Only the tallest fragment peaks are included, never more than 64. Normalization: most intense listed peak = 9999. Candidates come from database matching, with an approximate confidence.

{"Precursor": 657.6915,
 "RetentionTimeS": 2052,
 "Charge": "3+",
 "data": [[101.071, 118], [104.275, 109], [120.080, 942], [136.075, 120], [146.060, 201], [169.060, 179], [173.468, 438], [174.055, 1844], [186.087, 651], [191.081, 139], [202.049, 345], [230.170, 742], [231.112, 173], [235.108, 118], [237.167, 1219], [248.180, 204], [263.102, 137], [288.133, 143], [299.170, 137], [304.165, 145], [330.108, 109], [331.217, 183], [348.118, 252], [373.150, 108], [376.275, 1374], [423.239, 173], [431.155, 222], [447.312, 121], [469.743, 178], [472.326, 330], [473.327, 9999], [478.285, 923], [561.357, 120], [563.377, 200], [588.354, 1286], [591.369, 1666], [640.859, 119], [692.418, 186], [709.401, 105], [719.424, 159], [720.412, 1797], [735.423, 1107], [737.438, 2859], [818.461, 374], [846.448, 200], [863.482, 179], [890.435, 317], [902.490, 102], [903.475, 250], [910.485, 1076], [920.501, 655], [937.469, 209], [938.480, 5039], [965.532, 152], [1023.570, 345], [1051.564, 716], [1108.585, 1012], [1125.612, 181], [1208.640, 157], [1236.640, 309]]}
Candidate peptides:
1. (tmt)-TFIEW(diox)IGQFDPK(tmt) (good, 90%)
Elemental formula: C88[13C]8H141N17[15N]2O25
Calculated monoisotopic mass: 1970.0555 Da
Error: -1.4 ppm
Matched intensity: 78%
Cleavages seen: 11 of 11
Source protein: Rab GDP dissociation inhibitor (CTHT_0029670, G0S8F2)
Position in protein: 152-163
Organism: Chaetomium thermophilum
Precursor neutral mass: 1970.053 Da
Peaks accounted for: 101.071: Q immonium; 120.080: F immonium; 186.087: internal GQ; 230.170: cleaved tag; 235.108: internal FD-CO; 237.167: y2++; 263.102: internal FD; 299.170: internal IGQ; 330.108: internal EW(diox)-H2O; 331.217: b1+; 348.118: internal EW(diox); 376.275: y1+; 423.239: y5-H2O++; 473.327: y2+; 478.285: b2+; 563.377: a3+; 588.354: y3+; 591.369: b3+; 692.418: a4+; 720.412: b4+; 735.423: y4+; 846.448: y5-NH3+; 863.482: y5+; 902.490: y6-H2O+; 903.475: y6-NH3+; 910.485: a5+; 920.501: y6+; 938.480: b5+; 1023.570: a6+; 1051.564: b6+; 1108.585: b7+; 1208.640: a8+; 1236.640: b8+

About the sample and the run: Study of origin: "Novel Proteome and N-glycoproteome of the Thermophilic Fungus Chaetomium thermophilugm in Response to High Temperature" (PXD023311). Derived from Thermochaetoides thermophila. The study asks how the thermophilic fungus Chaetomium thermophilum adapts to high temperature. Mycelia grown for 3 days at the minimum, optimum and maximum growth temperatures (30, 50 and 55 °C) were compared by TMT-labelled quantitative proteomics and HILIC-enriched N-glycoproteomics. Experimental condition: strain: CGMCC 3.17990; material: mycelium; medium: CCM medium; time: 3 days growth; temperature: 30, 50 and 55 °C mixed in one TMT set; fraction: 17. Enzyme: trypsin. Fragment spectra were generated by HCD and measured on Q Exactive Plus.